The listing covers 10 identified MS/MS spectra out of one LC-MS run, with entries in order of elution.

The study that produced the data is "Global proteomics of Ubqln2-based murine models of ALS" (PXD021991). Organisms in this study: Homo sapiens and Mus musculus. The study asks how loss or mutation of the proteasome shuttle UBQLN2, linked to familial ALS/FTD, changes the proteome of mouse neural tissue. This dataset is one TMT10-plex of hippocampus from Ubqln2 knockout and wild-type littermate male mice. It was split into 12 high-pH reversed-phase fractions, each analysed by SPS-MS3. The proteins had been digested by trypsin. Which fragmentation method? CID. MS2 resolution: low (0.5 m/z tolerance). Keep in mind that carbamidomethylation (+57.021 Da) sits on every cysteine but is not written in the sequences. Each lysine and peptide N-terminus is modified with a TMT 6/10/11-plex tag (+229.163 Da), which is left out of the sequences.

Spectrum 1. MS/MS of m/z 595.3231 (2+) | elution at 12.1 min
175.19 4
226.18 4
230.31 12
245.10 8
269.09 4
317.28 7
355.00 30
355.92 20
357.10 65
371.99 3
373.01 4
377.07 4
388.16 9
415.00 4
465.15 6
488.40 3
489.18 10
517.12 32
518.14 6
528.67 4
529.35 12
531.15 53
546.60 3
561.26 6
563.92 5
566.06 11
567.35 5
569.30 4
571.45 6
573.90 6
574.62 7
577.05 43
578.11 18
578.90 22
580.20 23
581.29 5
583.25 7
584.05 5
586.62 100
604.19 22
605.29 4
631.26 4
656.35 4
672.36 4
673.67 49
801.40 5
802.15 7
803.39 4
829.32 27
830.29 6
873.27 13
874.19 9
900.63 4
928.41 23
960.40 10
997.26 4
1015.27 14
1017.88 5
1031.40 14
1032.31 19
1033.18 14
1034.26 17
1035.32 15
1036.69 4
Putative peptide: SAESPQVSR
Confidence in the match: very strong, 99%
Other possibilities: none in contention
Mods: only the fixed ones
Formula: C46[13C]4H85N14[15N]O18
Backbone bonds with an ion: 7 of 8
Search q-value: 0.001
Organism: Mus musculus
Residues whose order the peaks leave open: P5-Q6
What each peak is:
- 175.19: y1
- 317.28: b1
- 388.16: b2
- 489.18: y4 or a3
- 517.12: b3
- 518.14: b3 M+1
- 569.30: y5-NH3
- 586.62: precursor-H2O++
- 604.19: b4
- 605.29: b4 M+1
- 656.35: y6-NH3
- 801.40: a6
- 829.32: b6
- 830.29: b6 M+1
- 873.27: y8
- 874.19: y8 M+1
- 928.41: b7
- 1015.27: b8

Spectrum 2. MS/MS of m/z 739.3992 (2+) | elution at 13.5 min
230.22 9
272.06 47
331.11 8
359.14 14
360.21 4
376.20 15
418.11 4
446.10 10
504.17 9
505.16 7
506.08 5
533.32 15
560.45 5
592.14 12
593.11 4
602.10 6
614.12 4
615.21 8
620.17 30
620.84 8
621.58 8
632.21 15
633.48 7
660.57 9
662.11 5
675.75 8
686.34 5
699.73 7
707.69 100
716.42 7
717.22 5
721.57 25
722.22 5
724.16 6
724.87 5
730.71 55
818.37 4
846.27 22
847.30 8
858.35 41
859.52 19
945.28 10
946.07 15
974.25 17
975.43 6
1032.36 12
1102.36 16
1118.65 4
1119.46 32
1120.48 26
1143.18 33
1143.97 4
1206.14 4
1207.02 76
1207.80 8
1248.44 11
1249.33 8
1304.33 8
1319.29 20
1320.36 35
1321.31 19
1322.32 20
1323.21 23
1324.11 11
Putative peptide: ESSSPEQQK
Confidence in the match: very strong, 99%
Other possibilities: none in contention
Mods: only the fixed ones
Formula: C56[13C]8H106N14[15N]2O23
Backbone bonds with an ion: 8 of 8
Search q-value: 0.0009
Organism: Mus musculus
Residues whose order the peaks leave open: none
What each peak is:
- 331.11: a1
- 359.14: b1
- 360.21: b1 M+1
- 376.20: y1
- 418.11: a2
- 446.10: b2
- 504.17: y2
- 533.32: b3
- 602.10: b4-H2O
- 615.21: y3-NH3
- 620.17: b4
- 632.21: y3
- 717.22: b5
- 730.71: precursor-H2O++
- 818.37: a6
- 846.27: b6
- 847.30: b6 M+1
- 858.35: y5
- 859.52: y5 M+1
- 945.28: y6
- 974.25: b7
- 975.43: b7 M+1
- 1032.36: y7
- 1102.36: b8
- 1119.46: y8
- 1120.48: y8 M+1

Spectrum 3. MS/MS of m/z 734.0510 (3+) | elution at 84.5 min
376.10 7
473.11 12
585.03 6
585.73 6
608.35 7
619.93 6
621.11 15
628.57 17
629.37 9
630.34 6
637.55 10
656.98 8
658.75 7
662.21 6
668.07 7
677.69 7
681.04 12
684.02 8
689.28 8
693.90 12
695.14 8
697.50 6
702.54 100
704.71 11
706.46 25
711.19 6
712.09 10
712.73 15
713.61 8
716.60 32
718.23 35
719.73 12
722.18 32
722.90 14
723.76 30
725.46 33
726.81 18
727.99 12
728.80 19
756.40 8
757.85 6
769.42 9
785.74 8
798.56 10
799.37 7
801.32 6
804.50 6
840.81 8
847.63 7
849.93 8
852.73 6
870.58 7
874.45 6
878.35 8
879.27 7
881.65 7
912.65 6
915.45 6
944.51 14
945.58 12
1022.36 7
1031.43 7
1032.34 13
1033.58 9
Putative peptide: ENDLSIMHSPSASEPK
Confidence in the match: strong, 90%
Other possibilities: none in contention
Mods: only the fixed ones
Formula: C88[13C]8H156N22[15N]2O32S
Backbone bonds with an ion: 5 of 15
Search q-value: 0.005
Residues whose order the peaks leave open: E1-M7, P10-A12, S13-P15
What each peak is:
- 376.10: y1
- 473.11: y2 or b2
- 628.57: b9++
- 689.28: y4
- 756.40: b12++
- 944.51: y7
- 1031.43: y8
- 1032.34: b7

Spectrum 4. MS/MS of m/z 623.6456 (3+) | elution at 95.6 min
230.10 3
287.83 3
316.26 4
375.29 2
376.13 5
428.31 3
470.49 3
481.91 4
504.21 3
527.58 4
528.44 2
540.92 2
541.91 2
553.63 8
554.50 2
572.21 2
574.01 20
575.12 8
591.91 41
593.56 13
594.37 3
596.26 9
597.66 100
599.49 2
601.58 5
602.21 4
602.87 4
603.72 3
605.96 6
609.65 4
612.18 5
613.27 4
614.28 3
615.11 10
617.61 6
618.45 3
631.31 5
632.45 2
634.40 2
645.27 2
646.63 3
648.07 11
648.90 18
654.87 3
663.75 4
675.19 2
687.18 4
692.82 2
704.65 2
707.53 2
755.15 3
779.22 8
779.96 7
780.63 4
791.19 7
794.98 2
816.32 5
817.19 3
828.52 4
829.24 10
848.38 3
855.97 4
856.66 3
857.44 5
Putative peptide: M(+15.99)FQQCLELPSQSR
Confidence in the match: strong, 90%
Other possibilities: none in contention
Mods: oxidation on M1
Formula: C76[13C]4H130N21[15N]O25S2
Backbone bonds with an ion: 3 of 12
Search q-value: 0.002
Residues whose order the peaks leave open: M1-L6, P9-R13
What each peak is:
- 574.01: y5
- 575.12: y5 M+1
- 591.91: b7++
- 648.07: b8++
- 687.18: y6
- 816.32: y7
- 817.19: y7 M+1

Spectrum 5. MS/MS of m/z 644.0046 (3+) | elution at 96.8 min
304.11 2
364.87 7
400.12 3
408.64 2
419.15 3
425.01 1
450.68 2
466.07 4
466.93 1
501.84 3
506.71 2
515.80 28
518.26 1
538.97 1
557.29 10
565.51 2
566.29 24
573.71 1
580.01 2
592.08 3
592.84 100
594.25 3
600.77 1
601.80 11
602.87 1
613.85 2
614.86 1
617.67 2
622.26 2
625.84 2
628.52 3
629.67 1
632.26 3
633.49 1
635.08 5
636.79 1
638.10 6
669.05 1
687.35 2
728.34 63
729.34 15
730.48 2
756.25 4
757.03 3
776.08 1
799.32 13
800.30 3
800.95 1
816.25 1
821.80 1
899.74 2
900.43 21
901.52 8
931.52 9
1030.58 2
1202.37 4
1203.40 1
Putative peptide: STPTAEDVTAPLVDER
Confidence in the match: very strong, 99%
Other possibilities: none in contention
Mods: only the fixed ones
Formula: C79[13C]4H137N20[15N]O31
Backbone bonds with an ion: 7 of 15
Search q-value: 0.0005
Organism: Mus musculus
Residues whose order the peaks leave open: S1-A5, E6-D7, P11-V13, E15-R16
What each peak is:
- 304.11: y2
- 364.87: y6++
- 419.15: y3
- 450.68: y8++
- 506.71: b8-H2O++
- 515.80: b8++
- 557.29: b9-H2O++
- 566.29: b9++
- 592.84: b10-H2O++
- 601.80: b10++
- 622.26: y11++
- 638.10: precursor-H2O+++
- 728.34: y6
- 729.34: y6 M+1
- 799.32: y7
- 800.30: y7 M+1
- 900.43: y8
- 901.52: y8 M+1
- 931.52: b7
- 1202.37: b10
- 1203.40: b10 M+1

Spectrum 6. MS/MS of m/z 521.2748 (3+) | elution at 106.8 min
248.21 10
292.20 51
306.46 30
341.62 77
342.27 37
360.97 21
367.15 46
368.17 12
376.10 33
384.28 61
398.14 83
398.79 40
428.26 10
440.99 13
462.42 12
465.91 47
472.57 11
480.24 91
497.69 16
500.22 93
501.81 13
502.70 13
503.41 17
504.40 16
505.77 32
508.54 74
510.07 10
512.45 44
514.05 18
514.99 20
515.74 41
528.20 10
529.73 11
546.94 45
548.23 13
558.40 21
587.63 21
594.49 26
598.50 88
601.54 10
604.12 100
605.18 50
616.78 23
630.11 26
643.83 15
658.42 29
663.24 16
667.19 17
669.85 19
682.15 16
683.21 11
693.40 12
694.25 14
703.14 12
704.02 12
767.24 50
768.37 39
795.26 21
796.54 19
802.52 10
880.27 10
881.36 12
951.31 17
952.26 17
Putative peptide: HPFALYGWGER
Confidence in the match: very strong, 99%
Other possibilities: none in contention
Mods: only the fixed ones
Formula: C72[13C]4H105N18[15N]O17
Backbone bonds with an ion: 9 of 10
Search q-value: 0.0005
Organism: Mus musculus
Residues whose order the peaks leave open: P2-F3
What each peak is:
- 341.62: b4++
- 360.97: y3
- 367.15: b1
- 368.17: b1 M+1
- 384.28: y6++
- 398.14: b5++
- 440.99: y7++
- 480.24: b6++
- 508.54: b7++
- 546.94: y4
- 598.50: y10++
- 601.54: b8++
- 604.12: y5
- 605.18: y5 M+1
- 630.11: b9++
- 682.15: b4
- 694.25: b10++
- 767.24: y6
- 795.26: b5
- 880.27: y7
- 951.31: y8

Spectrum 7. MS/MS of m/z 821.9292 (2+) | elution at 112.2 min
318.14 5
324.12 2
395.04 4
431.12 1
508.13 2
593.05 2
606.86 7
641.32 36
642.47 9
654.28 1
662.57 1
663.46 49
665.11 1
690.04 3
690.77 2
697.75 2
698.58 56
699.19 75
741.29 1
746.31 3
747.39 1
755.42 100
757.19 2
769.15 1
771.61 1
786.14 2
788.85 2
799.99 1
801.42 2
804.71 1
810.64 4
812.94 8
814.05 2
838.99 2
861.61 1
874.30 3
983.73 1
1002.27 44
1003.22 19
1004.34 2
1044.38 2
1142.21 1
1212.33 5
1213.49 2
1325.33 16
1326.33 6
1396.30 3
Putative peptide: GENENTQPLLALD
Confidence in the match: strong, 90%
Other possibilities: none in contention
Mods: only the fixed ones
Formula: C67[13C]4H116N17[15N]O26
Backbone bonds with an ion: 5 of 12
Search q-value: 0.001
Residues whose order the peaks leave open: G1-T6, P8-L9, L12-D13
What each peak is:
- 318.14: y3
- 641.32: y6
- 642.47: y6 M+1
- 812.94: precursor-H2O++
- 874.30: b6
- 1002.27: b7
- 1003.22: b7 M+1
- 1212.33: b9
- 1213.49: b9 M+1
- 1325.33: b10
- 1326.33: b10 M+1
- 1396.30: b11

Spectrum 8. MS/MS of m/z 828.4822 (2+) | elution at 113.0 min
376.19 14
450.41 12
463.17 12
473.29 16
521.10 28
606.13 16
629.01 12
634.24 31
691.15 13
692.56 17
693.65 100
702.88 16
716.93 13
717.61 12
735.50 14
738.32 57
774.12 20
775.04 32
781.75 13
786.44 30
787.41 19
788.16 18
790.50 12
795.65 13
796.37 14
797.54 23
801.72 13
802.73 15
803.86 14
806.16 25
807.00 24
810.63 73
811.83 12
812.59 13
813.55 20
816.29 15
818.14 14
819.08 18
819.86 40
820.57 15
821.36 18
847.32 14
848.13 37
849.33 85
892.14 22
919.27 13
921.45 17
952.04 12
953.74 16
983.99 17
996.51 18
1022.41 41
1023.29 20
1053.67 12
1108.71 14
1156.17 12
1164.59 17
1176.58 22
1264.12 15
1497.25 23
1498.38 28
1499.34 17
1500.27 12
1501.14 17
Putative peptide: YGAITFGNVQK
Confidence in the match: strong, 90%
Other possibilities: none in contention
Mods: only the fixed ones
Formula: C71[13C]8H124N16[15N]2O20
Backbone bonds with an ion: 4 of 10
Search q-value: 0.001
Organism: Mus musculus
Residues whose order the peaks leave open: Y1-A3, F6-Q10
What each peak is:
- 376.19: y1
- 521.10: b3
- 606.13: a4
- 634.24: b4
- 921.45: y6
- 1022.41: y7
- 1023.29: y7 M+1

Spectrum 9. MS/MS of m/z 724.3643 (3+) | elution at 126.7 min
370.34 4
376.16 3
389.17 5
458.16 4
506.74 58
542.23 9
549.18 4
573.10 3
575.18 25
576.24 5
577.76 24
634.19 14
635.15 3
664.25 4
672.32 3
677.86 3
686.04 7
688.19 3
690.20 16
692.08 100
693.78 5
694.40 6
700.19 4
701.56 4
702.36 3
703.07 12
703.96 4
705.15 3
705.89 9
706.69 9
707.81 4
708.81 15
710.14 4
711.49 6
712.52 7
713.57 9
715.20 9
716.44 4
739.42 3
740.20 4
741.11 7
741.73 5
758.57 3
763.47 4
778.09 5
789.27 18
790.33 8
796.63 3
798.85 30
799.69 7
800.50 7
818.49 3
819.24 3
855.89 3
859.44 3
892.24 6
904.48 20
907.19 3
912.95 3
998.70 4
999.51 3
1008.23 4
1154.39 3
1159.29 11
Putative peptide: RGFFCDAALDVDGETLR
Confidence in the match: very strong, 99%
Other possibilities: none in contention
Mods: only the fixed ones
Formula: C91[13C]4H148N25[15N]O30S
Backbone bonds with an ion: 8 of 16
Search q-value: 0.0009
Organism: Mus musculus
Residues whose order the peaks leave open: R1-D6, G13-E14, T15-R17
What each peak is:
- 389.17: y3
- 506.74: b6++
- 542.23: b7++
- 575.18: y5
- 576.24: y5 M+1
- 577.76: b8++
- 634.19: b9++
- 690.20: y6
- 692.08: b10++
- 708.81: y13-H2O++
- 789.27: y7
- 790.33: y7 M+1
- 798.85: b12++
- 904.48: y8
- 1154.39: b8

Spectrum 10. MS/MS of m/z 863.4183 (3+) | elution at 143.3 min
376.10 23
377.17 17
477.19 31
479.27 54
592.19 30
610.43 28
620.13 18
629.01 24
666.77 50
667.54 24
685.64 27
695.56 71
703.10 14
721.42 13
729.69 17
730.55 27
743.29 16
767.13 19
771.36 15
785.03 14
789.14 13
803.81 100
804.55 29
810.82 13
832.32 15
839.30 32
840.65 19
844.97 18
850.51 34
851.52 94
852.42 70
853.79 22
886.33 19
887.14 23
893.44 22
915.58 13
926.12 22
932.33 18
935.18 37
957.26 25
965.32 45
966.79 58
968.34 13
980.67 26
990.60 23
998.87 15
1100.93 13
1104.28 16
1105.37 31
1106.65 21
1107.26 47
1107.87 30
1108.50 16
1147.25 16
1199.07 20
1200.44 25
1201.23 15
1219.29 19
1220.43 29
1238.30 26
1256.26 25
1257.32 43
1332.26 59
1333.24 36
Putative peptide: GEVNAADAFDIGSFDEEDTK
Confidence in the match: very strong, 99%
Other possibilities: none in contention
Mods: only the fixed ones
Formula: C106[13C]8H172N24[15N]2O42
Backbone bonds with an ion: 13 of 19
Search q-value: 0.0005
Residues whose order the peaks leave open: G1-N4, F9-D10, S13-F14
What each peak is:
- 376.10: y1
- 477.19: y2
- 592.19: y3
- 610.43: b10++
- 666.77: b11++
- 695.56: b12++
- 721.42: y4
- 729.69: b13-H2O++
- 743.29: a6 or y11++
- 771.36: b6
- 832.32: y5-H2O
- 850.51: y5
- 886.33: b7
- 957.26: b8
- 965.32: y6
- 980.67: y16++
- 998.87: b17++
- 1107.26: b19++